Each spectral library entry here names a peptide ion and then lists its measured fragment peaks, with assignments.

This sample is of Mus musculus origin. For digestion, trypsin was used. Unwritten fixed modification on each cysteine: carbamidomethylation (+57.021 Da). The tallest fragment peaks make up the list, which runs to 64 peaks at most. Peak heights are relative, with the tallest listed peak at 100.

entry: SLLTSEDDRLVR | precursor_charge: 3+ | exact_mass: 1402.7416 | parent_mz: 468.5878
102.055 (5.7%) "imm. E"
106.033 (4.7%)
110.071 (7.3%)
113.071 (7.5%)
120.081 (27.0%)
127.087 (28.7%)
128.107 (4.3%)
129.102 (14.8%)
130.086 (5.2%)
131.081 (9.5%)
136.076 (26.9%)
143.118 (5.2%)
147.113 (9.8%)
158.092 (4.2%) "y1-NH3"
159.076 (15.4%)
159.092 (4.9%)
173.128 (100.0%) "a2"
175.090 (17.9%)
175.119 (29.3%) "y1"
187.071 (9.1%)
187.144 (36.6%) "int(LT-CO)"
189.086 (5.2%) "int(TS)"
197.128 (7.7%) "int(LT-H2O)"
201.123 (36.6%) "b2"
203.085 (6.6%)
215.139 (18.2%) "int(LT)"
230.149 (5.4%)
233.131 (4.3%)
272.190 (15.6%) "y4++"
283.143 (7.4%)
288.203 (6.6%)
294.145 (6.9%)
305.182 (11.7%)
325.165 (8.1%)
329.704 (22.4%) "y5++"
382.679 (4.1%)
388.218 (8.0%)
391.232 (5.5%)
418.263 (5.5%)
446.273 (6.3%)
489.294 (7.2%)
495.255 (13.4%) "y8++"
509.242 (9.5%) "b9++"
518.259 (5.6%)
537.592 (6.8%)
545.778 (51.1%) "y9++"
593.316 (13.5%) "y10-H2O++"
602.319 (70.4%) "y10++"
605.348 (6.0%)
611.351 (4.4%)
627.310 (4.4%)
636.256 (4.3%)
649.325 (13.1%)
659.372 (4.1%)
680.372 (8.4%)
733.384 (6.7%)
734.393 (19.9%)
756.398 (5.7%) "y6-NH3"
764.348 (14.0%)
774.396 (5.0%)
873.467 (7.7%)
903.421 (5.6%)
972.464 (5.8%) "y8-NH3"
1030.512 (4.1%)
Certainty: almost certain